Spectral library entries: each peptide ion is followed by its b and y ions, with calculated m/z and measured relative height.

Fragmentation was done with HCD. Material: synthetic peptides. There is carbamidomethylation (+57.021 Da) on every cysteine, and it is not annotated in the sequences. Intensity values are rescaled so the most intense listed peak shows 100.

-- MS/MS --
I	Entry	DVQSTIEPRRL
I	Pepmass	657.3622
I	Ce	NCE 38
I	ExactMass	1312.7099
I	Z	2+
Product m/z,height,assignment
599.849,100,y(10)++
541.357,78,y(4)
215.103,75,b(2)
343.161,60,b(3)
550.315,40,y(9)++
288.203,31,y(2)
971.563,29,y(8)
486.285,20,y(8)++
591.815,15,b(10)++
670.399,14,y(5)
884.531,11,y(7)
1099.622,11,y(9)
783.484,9,y(6)
430.193,9,b(4)
335.703,7,y(5)++
442.769,7,y(7)++
392.245,7,y(6)++
1026.521,4,b(9)
132.102,3,y(1)
531.241,3,b(5)
444.304,2,y(3)

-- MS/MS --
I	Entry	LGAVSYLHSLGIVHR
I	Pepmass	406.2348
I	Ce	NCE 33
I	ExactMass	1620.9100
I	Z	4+
Product m/z,height,assignment
781.468,100,y(7)
459.767,46,y(8)++
171.113,38,b(2)
581.352,37,y(5)
175.119,37,y(1)
694.436,33,y(6)
411.246,28,y(3)
312.178,25,y(2)
641.357,12,y(11)++
242.150,8,b(3)
516.309,7,y(9)++
524.330,7,y(4)
597.841,6,y(10)++
206.127,4,y(3)++

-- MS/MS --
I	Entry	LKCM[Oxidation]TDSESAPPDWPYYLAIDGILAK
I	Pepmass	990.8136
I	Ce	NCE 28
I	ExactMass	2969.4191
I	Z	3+
Product m/z,height,assignment
916.485,100,y(16)++
1139.471,43,b(10)
1336.751,41,y(12)
800.488,21,y(8)
668.879,18,y(12)++
1076.635,16,y(10)
913.572,13,y(9)
501.340,11,y(5)
729.451,11,y(7)
1239.698,9,y(11)
817.845,7,b(14)++
1634.682,6,b(14)
218.150,6,y(2)
1448.603,6,b(13)
761.919,6,y(13)++
331.234,6,y(3)
616.366,6,y(6)
1734.910,5,y(15)
147.113,4,y(1)
765.327,4,b(6)
1068.434,4,b(9)
866.371,3,b(15)++
867.959,3,y(15)++
981.402,3,b(8)
1522.830,3,y(13)
724.805,3,b(13)++
570.239,2,b(10)++
242.186,2,b(2)

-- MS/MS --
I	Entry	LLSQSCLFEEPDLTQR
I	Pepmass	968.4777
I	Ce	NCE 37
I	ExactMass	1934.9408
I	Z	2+
Product m/z,height,assignment
729.389,100,y(6)
517.309,80,y(4)
1134.543,64,y(9)
987.474,53,y(8)
858.432,51,y(7)
175.119,46,y(1)
1247.627,37,y(10)
227.175,37,b(2)
1494.689,34,y(12)
1407.657,19,y(11)
404.225,11,y(3)
303.178,10,y(2)
1709.780,10,y(14)
314.207,7,b(3)

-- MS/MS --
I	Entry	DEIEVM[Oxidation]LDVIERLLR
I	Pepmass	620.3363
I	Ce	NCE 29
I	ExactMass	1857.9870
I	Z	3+
Product m/z,height,assignment
751.424,100,y(12)++
245.077,80,b(2)
686.903,62,y(11)++
807.966,46,y(13)++
637.368,38,y(10)++
563.851,15,y(9)++
449.795,13,y(7)++
358.161,13,b(3)
487.203,7,b(4)
507.309,7,y(8)++
175.119,5,y(1)
557.388,2,y(4)
586.272,1,b(5)
400.261,1,y(6)++
898.583,1,y(7)
279.198,1,y(4)++
401.287,1,y(3)
288.203,1,y(2)
343.719,1,y(5)++
733.307,1,b(6)
872.487,1,y(14)++

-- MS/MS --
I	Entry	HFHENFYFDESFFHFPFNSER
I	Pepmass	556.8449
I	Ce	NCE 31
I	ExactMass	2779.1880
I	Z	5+
Product m/z,height,assignment
406.677,100,b(6)++
749.358,97,y(6)
488.209,92,b(7)++
505.237,89,y(4)
812.347,68,b(6)
391.194,63,y(3)
285.135,61,b(2)
333.143,59,b(5)++
619.257,58,b(9)++
896.426,44,y(7)
175.119,40,y(1)
975.411,33,b(7)
707.831,31,y(11)++
665.279,30,b(5)
561.743,23,b(8)++
517.246,18,y(8)++
664.315,18,y(10)++
590.780,16,y(9)++
304.162,16,y(2)
652.305,14,y(5)
628.930,14,b(14)+++
1033.485,11,y(8)
683.778,10,b(10)++
422.194,10,b(3)
1016.426,10,b(15)++
727.294,9,b(11)++
375.182,8,y(6)++
1122.479,4,b(8)
874.362,4,b(13)++
276.122,4,b(4)++
551.236,3,b(4)
829.865,3,y(13)++
772.352,3,y(12)++
196.100,2,y(3)++

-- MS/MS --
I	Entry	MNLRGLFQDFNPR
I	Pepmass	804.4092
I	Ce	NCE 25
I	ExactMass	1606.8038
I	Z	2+
Product m/z,height,assignment
1075.535,100,b(9)
533.283,95,y(4)
1336.647,21,b(11)
272.172,18,y(2)
1093.542,18,y(9)
648.310,7,y(5)
515.276,6,b(4)
175.119,5,y(1)
685.381,5,b(6)
1036.521,4,y(8)